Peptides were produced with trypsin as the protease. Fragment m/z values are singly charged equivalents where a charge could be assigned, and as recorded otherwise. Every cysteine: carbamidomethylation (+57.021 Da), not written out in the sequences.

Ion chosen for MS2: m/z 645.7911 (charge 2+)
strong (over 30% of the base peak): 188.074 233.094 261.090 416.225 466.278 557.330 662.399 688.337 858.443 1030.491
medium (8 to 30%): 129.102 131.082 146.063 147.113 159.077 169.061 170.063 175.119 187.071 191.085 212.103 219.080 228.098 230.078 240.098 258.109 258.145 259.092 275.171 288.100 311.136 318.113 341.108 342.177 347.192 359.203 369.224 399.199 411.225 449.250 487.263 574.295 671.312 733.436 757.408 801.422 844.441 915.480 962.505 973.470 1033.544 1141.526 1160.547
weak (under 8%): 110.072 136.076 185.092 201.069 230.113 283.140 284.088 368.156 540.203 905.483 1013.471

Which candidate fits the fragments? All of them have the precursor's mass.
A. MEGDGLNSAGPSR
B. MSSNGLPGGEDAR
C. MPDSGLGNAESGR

Answer: A

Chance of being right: 99%
Peaks accounted for: 233.094: a2, 1030.491: y11, 688.337: y7, 858.443: y9, 416.225: y4, 261.090: b2, 574.295: y6, 487.263: y5, 175.119: y1, 159.077: internal-SA, 187.071: internal-EG, 801.422: y8, 973.470: y10, 359.203: y3, 671.312: y7-NH3, 399.199: y4-NH3, 169.061: internal-EG-H2O, 318.113: b3, 342.177: y3-NH3, 230.078: internal-GDG, 1141.526: y12-H2O, 131.082: internal-SA-CO, 1013.471: y11-NH3, 185.092: internal-PS